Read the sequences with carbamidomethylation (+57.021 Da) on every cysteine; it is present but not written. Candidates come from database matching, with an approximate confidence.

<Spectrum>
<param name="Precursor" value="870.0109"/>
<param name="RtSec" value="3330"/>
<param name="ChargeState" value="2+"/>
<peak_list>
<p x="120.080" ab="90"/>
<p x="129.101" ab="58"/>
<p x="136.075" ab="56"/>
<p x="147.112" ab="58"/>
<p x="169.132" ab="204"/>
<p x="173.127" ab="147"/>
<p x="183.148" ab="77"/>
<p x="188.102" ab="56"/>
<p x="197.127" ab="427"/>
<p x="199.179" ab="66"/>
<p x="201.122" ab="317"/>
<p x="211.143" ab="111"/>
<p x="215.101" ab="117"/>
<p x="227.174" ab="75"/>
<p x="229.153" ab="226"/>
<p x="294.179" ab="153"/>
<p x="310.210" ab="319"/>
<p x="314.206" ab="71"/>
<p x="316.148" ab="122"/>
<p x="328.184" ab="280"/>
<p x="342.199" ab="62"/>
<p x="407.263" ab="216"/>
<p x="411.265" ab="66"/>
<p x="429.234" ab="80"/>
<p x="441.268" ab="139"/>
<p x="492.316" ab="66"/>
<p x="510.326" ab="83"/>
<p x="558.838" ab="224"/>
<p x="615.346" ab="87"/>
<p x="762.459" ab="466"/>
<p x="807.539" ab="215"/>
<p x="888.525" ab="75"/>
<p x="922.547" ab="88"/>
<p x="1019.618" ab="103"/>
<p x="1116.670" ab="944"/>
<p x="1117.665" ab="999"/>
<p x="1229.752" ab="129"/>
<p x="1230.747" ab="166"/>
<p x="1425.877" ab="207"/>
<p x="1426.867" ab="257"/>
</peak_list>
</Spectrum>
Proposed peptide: NTPPVLPIYAALQTLK
Match probability: 80%
Other contenders: none
Precursor neutral mass: 1738.007 Da
Assigned peaks: y(1)-H2O at 129.101, immonium Y at 136.075, y(1) at 147.112, a(2) at 188.102, PPV internal at 294.179, PVL internal at 310.210, PPVL internal at 407.263, y(14) 2+ at 762.459, y(10) at 1117.665, y(11) at 1230.747, y(13) at 1426.867

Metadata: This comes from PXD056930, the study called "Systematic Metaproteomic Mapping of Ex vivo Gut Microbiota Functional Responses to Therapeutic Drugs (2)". Experimental condition: organism: human gut metagenome; material: feces (ex vivo cultured gut microbiota). The protease here was trypsin. Recorded with HCD fragmentation (instrument: Orbitrap Exploris 480).